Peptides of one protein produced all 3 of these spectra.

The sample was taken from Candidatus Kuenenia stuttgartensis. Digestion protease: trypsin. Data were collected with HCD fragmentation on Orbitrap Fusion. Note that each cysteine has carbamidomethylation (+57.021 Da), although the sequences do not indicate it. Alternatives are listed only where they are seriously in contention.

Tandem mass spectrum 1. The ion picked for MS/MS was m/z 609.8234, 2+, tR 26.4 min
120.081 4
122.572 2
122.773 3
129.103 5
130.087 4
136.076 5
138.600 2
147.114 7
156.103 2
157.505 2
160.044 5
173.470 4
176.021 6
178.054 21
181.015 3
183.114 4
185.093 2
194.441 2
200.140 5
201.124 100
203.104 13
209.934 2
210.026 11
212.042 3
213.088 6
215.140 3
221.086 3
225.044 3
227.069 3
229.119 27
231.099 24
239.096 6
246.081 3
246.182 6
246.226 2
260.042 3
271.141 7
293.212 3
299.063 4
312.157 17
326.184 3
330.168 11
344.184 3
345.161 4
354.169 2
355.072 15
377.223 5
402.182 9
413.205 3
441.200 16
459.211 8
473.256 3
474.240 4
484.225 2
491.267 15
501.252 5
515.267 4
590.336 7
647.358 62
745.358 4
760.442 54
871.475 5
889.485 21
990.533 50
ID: DITEIGVNMVK 0.99
Peak assignments: {"201.124": "a2", "647.358": "y6", "760.442": "y7", "990.533": "y9", "229.119": "b2", "231.099": "int(TE)", "889.485": "y8", "312.157": "b3-18", "441.200": "b4-18", "491.267": "y4", "203.104": "int(TE-28)", "330.168": "b3", "402.182": "int(GVNM)", "459.211": "b4", "147.114": "y1", "271.141": "int(GVN)", "590.336": "y5", "213.088": "int(TE-18)", "246.182": "y2", "129.103": "y1-18", "871.475": "y8-18", "377.223": "y3", "345.161": "int(VNM)", "474.240": "y4-17", "130.087": "y1-17", "344.184": "int(ITE)", "215.140": "int(IT)", "473.256": "y4-18"}

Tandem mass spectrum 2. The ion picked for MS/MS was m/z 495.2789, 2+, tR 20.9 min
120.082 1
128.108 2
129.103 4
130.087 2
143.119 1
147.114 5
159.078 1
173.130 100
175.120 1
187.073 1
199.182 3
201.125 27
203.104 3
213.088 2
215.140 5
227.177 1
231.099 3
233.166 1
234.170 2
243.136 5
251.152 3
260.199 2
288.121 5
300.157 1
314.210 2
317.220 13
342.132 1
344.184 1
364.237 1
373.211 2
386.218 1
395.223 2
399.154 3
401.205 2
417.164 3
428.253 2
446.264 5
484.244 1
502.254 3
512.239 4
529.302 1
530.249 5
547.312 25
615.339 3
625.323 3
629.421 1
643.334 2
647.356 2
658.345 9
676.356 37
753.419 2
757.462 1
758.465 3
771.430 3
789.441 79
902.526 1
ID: SLLETEGIK 0.99
Peak assignments: {"173.130": "a2", "789.441": "y7", "676.356": "y6", "201.125": "b2", "547.312": "y5", "317.220": "y3", "658.345": "y6-18", "243.136": "int(LE)", "446.264": "y4", "215.140": "int(LE-28)", "288.121": "int(TEG)", "147.114": "y1", "129.103": "y1-18", "231.099": "int(ET)", "771.430": "y7-18", "203.104": "int(ET-28)", "199.182": "int(LL-28)", "417.164": "int(ETEG)", "260.199": "y2", "314.210": "b3", "401.205": "int(TEGI)", "130.087": "y1-17", "395.223": "y7(2+)", "428.253": "y4-18", "213.088": "int(ET-18)", "187.073": "int(EG)", "344.184": "int(LET)", "386.218": "y7-18(2+)", "227.177": "int(LL)", "300.157": "int(EGI)", "529.302": "y5-18", "902.526": "y8", "159.078": "int(EG-28)"}

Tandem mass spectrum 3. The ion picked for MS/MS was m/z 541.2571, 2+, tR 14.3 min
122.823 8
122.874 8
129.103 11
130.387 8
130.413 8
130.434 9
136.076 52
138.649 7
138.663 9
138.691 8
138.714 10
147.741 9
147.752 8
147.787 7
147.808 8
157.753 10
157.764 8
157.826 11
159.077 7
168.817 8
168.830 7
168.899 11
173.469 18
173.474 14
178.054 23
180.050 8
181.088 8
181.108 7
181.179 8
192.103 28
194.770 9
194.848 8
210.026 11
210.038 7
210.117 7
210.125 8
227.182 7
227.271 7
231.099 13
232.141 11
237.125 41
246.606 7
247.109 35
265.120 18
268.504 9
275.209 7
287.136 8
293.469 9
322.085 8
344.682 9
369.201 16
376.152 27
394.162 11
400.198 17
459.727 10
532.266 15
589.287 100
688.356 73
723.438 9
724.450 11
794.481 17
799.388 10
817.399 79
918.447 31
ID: YTEVGYHGR 0.99
Peak assignments: {"589.287": "y5", "817.399": "y7", "688.356": "y6", "136.076": "imm. Y", "237.125": "a2", "247.109": "b2-18", "918.447": "y8", "376.152": "b3-18", "265.120": "b2", "400.198": "y7-18(2+)", "369.201": "y3", "532.266": "y4", "231.099": "int(TE)", "232.141": "y2", "394.162": "b3", "459.727": "y8(2+)", "799.388": "y7-18", "344.682": "y6(2+)"}

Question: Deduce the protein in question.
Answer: ATP-dependent protease ATPase subunit HslU (hslU, Q1PX11, Kuenenia stuttgartiensis).

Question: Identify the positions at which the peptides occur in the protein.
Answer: YTEVGYHGR (88-96), DITEIGVNMVK (104-114), SLLETEGIK (364-372).

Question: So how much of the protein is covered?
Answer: That is 29 of 451 residues, so 6%.